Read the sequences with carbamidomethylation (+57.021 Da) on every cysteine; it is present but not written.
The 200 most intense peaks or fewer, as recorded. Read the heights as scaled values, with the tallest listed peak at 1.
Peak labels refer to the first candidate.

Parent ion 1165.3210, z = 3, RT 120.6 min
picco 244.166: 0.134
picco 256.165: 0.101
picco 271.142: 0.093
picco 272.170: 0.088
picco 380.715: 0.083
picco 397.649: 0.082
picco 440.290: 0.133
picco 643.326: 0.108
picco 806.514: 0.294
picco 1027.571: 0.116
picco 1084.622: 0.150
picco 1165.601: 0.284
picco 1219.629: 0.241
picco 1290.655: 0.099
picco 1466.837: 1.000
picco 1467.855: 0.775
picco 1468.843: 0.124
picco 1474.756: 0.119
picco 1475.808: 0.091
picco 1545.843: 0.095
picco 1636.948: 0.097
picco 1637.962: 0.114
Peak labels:
mz,ion
244.166,y(2)
440.290,y(4)
806.514,y(8)
1084.622,y(10)
1466.837,y(14)
1636.948,y(16)
256.165,b(3)
1219.629,b(14)
1290.655,b(15)
1474.756,b(17)
271.142,int AAQ
1637.962,y(16) iso1
Plausible peptides: {"GVVAASAGNHAQGVALAAQALGIPATIFMPLGVPVPK": "90%"}
Modifications: none
Formula: C159H261N43O43S
Backbone bonds with an ion: 10 of 36
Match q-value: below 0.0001
Precursor neutral mass: 3492.941 Da
Order not fixed by the main ion series: G1-V3, A4-V14, L16-A17, A18-L21, G22-I23, P24-I27, F28-M29, P30-V33, P34-V35, P36-K37

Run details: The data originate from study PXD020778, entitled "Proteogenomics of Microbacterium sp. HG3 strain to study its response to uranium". Sample organism: Microbacterium sp. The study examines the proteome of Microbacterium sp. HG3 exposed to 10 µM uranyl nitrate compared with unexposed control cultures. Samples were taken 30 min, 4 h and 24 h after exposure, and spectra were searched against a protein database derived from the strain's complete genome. The sample: strain: HG3. Protease used: trypsin. The data come from Q Exactive HF.